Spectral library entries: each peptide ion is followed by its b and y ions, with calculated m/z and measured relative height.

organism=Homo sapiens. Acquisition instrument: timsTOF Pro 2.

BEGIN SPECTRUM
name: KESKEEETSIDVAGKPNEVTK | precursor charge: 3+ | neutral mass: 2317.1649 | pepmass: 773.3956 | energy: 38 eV
idx | peak_mz | Abund | Annotation
1 | 248.160 | 347 | y2+
2 | 258.145 | 593 | b2+
3 | 347.229 | 686 | y3+
4 | 408.235 | 330 | y7++
5 | 436.745 | 279 | y8++
6 | 472.264 | 559 | y9++
7 | 473.272 | 517 | b4+
8 | 476.271 | 525 | y4+
9 | 481.227 | 85 | b8++
10 | 521.798 | 415 | y10++
11 | 524.743 | 584 | b9++
12 | 579.312 | 305 | y11++
13 | 581.285 | 652 | b10++
14 | 590.314 | 85 | y5+
15 | 602.314 | 601 | b5+
16 | 635.854 | 313 | y12++
17 | 638.799 | 643 | b11++
18 | 687.367 | 999 | y6+
19 | 688.333 | 914 | b12++
20 | 723.852 | 186 | b13++
21 | 731.357 | 229 | b6+
22 | 815.462 | 550 | y7+
23 | 858.936 | 195 | y16++
24 | 860.400 | 93 | b7+
25 | 872.484 | 517 | y8+
26 | 923.457 | 576 | y17++
27 | 943.521 | 178 | y9+
28 | 986.479 | 212 | b18++
29 | 987.505 | 93 | y18++
30 | 1031.021 | 923 | y19++
31 | 1042.589 | 474 | y10+
32 | 1048.479 | 85 | b9+
33 | 1086.537 | 440 | b20++
34 | 1095.542 | 229 | y20++
35 | 1157.616 | 322 | y11+
36 | 1161.563 | 186 | b10+
37 | 1276.590 | 339 | b11+
38 | 1357.732 | 406 | y13+
39 | 1503.717 | 203 | b14+
END SPECTRUM

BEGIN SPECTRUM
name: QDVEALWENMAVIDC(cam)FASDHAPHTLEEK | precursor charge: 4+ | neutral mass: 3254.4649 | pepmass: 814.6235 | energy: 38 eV
idx | peak_mz | Abund | Annotation
1 | 244.093 | 391 | b2+
2 | 310.169 | 70 | y5++
3 | 343.161 | 587 | b3+
4 | 405.198 | 657 | y3+
5 | 427.224 | 175 | y7++
6 | 472.204 | 182 | b4+
7 | 518.282 | 314 | y4+
8 | 543.241 | 852 | b5+
9 | 619.330 | 503 | y5+
10 | 632.302 | 265 | y11++
11 | 656.325 | 734 | b6+
12 | 667.820 | 370 | y12++
13 | 741.355 | 454 | y13++
14 | 756.389 | 210 | y6+
15 | 821.370 | 489 | y14++
16 | 842.404 | 468 | b7+
17 | 853.441 | 238 | y7+
18 | 878.883 | 203 | y15++
19 | 924.479 | 77 | y8+
20 | 935.425 | 761 | y16++
21 | 971.447 | 503 | b8+
22 | 984.960 | 999 | y17++
23 | 1020.478 | 175 | y18++
24 | 1061.537 | 175 | y9+
25 | 1085.490 | 251 | b9+
26 | 1085.998 | 412 | y19++
27 | 1176.564 | 77 | y10+
28 | 1207.541 | 300 | y21++
29 | 1216.530 | 161 | b10+
30 | 1263.596 | 154 | y11+
31 | 1287.567 | 84 | b11+
32 | 1334.634 | 412 | y12+
END SPECTRUM

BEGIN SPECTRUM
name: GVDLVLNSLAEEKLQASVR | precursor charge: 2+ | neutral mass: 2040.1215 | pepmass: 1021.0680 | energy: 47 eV
idx | peak_mz | Abund | Annotation
1 | 272.124 | 299 | b3+
2 | 274.187 | 504 | y2+
3 | 385.208 | 999 | b4+
4 | 432.257 | 112 | y4+
5 | 484.277 | 364 | b5+
6 | 560.315 | 616 | y5+
7 | 597.361 | 224 | b6+
8 | 673.399 | 93 | y6+
9 | 930.537 | 215 | y8+
10 | 1059.579 | 411 | y9+
11 | 1130.616 | 635 | y10+
12 | 1330.733 | 448 | y12+
13 | 1444.775 | 187 | y13+
14 | 1481.821 | 318 | b14+
END SPECTRUM

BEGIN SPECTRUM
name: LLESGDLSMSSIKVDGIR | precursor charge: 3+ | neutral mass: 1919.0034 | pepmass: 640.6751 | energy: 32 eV
idx | peak_mz | Abund | Annotation
1 | 227.175 | 201 | b2+
2 | 345.224 | 512 | y3+
3 | 444.269 | 84 | y8++
4 | 460.251 | 193 | y4+
5 | 487.785 | 546 | y9++
6 | 553.305 | 621 | y10++
7 | 559.320 | 269 | y5+
8 | 596.821 | 285 | y11++
9 | 653.363 | 294 | y12++
10 | 687.415 | 588 | y6+
11 | 710.877 | 294 | y13++
12 | 728.383 | 285 | b7+
13 | 739.388 | 92 | y14++
14 | 782.904 | 210 | y15++
15 | 815.415 | 92 | b8+
16 | 847.425 | 999 | y16++
17 | 887.531 | 218 | y8+
18 | 903.967 | 420 | y17++
19 | 974.563 | 714 | y9+
20 | 1105.603 | 428 | y10+
21 | 1192.635 | 327 | y11+
22 | 1233.603 | 378 | b12+
23 | 1564.800 | 92 | y15+
END SPECTRUM

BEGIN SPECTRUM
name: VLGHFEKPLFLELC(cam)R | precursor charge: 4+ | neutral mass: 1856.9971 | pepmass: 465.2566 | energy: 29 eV
idx | peak_mz | Abund | Annotation
1 | 448.234 | 193 | y3+
2 | 577.276 | 350 | y4+
3 | 683.351 | 561 | b6+
4 | 690.360 | 999 | y5+
5 | 762.435 | 438 | b13++
6 | 811.446 | 543 | b7+
7 | 837.429 | 386 | y6+
8 | 1047.566 | 175 | y8+
END SPECTRUM

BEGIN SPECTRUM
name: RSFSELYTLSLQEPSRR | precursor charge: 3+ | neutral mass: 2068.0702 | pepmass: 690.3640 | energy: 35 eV
idx | peak_mz | Abund | Annotation
1 | 258.156 | 999 | y4++
2 | 322.677 | 246 | y5++
3 | 607.283 | 164 | b5+
4 | 675.362 | 98 | y11++
5 | 720.367 | 385 | b6+
6 | 731.904 | 287 | y12++
7 | 883.431 | 106 | b7+
8 | 913.476 | 229 | y15++
9 | 1085.606 | 254 | y9+
END SPECTRUM

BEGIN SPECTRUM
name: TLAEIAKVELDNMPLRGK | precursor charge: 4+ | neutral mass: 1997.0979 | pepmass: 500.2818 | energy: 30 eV
idx | peak_mz | Abund | Annotation
1 | 360.235 | 611 | y3+
2 | 465.745 | 688 | y8++
3 | 473.319 | 866 | y4+
4 | 528.303 | 133 | b5+
5 | 570.372 | 755 | y5+
6 | 701.413 | 122 | y6+
7 | 792.451 | 999 | y14++
8 | 815.456 | 355 | y7+
9 | 930.483 | 122 | y8+
10 | 1172.609 | 255 | y10+
11 | 1271.678 | 588 | y11+
12 | 1470.810 | 289 | y13+
END SPECTRUM

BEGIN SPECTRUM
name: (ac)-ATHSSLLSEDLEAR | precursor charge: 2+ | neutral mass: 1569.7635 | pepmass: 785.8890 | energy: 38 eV
idx | peak_mz | Abund | Annotation
1 | 352.162 | 999 | b3+
2 | 439.194 | 344 | b4+
3 | 526.226 | 304 | b5+
4 | 603.310 | 67 | y5+
5 | 639.310 | 385 | b6+
6 | 839.426 | 432 | b8+
7 | 932.468 | 297 | y8+
8 | 1045.552 | 169 | y9+
9 | 1132.584 | 74 | y10+
10 | 1219.616 | 270 | y11+
END SPECTRUM

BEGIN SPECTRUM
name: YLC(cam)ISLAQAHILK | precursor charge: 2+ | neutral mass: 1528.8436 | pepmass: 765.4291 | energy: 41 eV
idx | peak_mz | Abund | Annotation
1 | 260.197 | 699 | y2+
2 | 277.155 | 187 | b2+
3 | 373.281 | 292 | y3+
4 | 437.185 | 820 | b3+
5 | 510.340 | 349 | y4+
6 | 550.269 | 81 | b4+
7 | 581.377 | 89 | y5+
8 | 637.301 | 317 | b5+
9 | 709.436 | 422 | y6+
10 | 780.473 | 552 | y7+
11 | 893.557 | 81 | y8+
12 | 980.589 | 999 | y9+
13 | 1093.673 | 325 | y10+
14 | 1157.577 | 81 | b10+
15 | 1253.703 | 366 | y11+
16 | 1270.661 | 171 | b11+
17 | 1383.745 | 81 | b12+
END SPECTRUM

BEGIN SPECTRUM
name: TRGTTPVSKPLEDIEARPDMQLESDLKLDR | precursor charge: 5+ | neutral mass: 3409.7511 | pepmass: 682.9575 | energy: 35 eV
idx | peak_mz | Abund | Annotation
1 | 266.166 | 532 | y4++
2 | 290.146 | 373 | y2+
3 | 322.708 | 392 | y5++
4 | 403.230 | 411 | y3+
5 | 488.259 | 570 | y8++
6 | 513.291 | 999 | b10++
7 | 517.273 | 784 | b5+
8 | 531.325 | 458 | y4+
9 | 544.801 | 775 | y9++
10 | 614.326 | 103 | b6+
11 | 634.354 | 439 | b12++
12 | 644.409 | 458 | y5+
13 | 674.350 | 364 | y11++
14 | 691.867 | 318 | b13++
15 | 713.394 | 411 | b7+
16 | 759.436 | 430 | y6+
17 | 800.426 | 411 | b8+
18 | 846.468 | 345 | y7+
19 | 848.449 | 411 | b16++
20 | 926.500 | 112 | b17++
21 | 928.521 | 299 | b9+
22 | 975.511 | 775 | y8+
23 | 1015.023 | 318 | y17++
24 | 1025.574 | 243 | b10+
25 | 1072.536 | 93 | y18++
26 | 1088.595 | 439 | y9+
27 | 1137.057 | 215 | y19++
28 | 1162.089 | 318 | b21++
29 | 1193.600 | 467 | y20++
30 | 1218.631 | 112 | b22++
31 | 1242.126 | 205 | y21++
32 | 1347.694 | 252 | y11+
END SPECTRUM

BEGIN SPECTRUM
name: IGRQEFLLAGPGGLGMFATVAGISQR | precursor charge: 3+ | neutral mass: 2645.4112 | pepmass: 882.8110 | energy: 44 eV
idx | peak_mz | Abund | Annotation
1 | 303.178 | 56 | y2+
2 | 327.214 | 237 | b3+
3 | 390.210 | 474 | y3+
4 | 422.737 | 293 | b7++
5 | 451.756 | 73 | y9++
6 | 479.279 | 435 | b8++
7 | 503.294 | 73 | y4+
8 | 514.798 | 497 | b9++
9 | 543.309 | 79 | b10++
10 | 560.315 | 999 | y5+
11 | 584.315 | 119 | b5+
12 | 631.352 | 756 | y6+
13 | 648.857 | 390 | b13++
14 | 730.421 | 265 | y7+
15 | 731.383 | 406 | b6+
16 | 733.909 | 485 | b15++
17 | 781.411 | 231 | y16++
18 | 809.922 | 56 | y17++
19 | 831.468 | 209 | y8+
20 | 844.468 | 299 | b7+
21 | 902.505 | 260 | y9+
22 | 908.482 | 203 | b18++
23 | 957.552 | 480 | b8+
24 | 958.525 | 198 | y20++
25 | 1028.589 | 73 | b9+
26 | 1049.574 | 316 | y10+
27 | 1072.570 | 135 | b22++
28 | 1085.610 | 316 | b10+
29 | 1160.609 | 147 | y23++
30 | 1172.628 | 356 | b24++
31 | 1180.614 | 152 | y11+
32 | 1182.663 | 56 | b11+
33 | 1237.636 | 299 | y12+
34 | 1238.660 | 141 | y24++
35 | 1239.684 | 198 | b12+
36 | 1296.706 | 260 | b13+
37 | 1350.720 | 62 | y13+
38 | 1407.741 | 68 | y14+
39 | 1409.790 | 316 | b14+
40 | 1464.763 | 124 | y15+
41 | 1466.811 | 299 | b15+
42 | 1597.852 | 181 | b16+
43 | 1689.874 | 124 | y18+
END SPECTRUM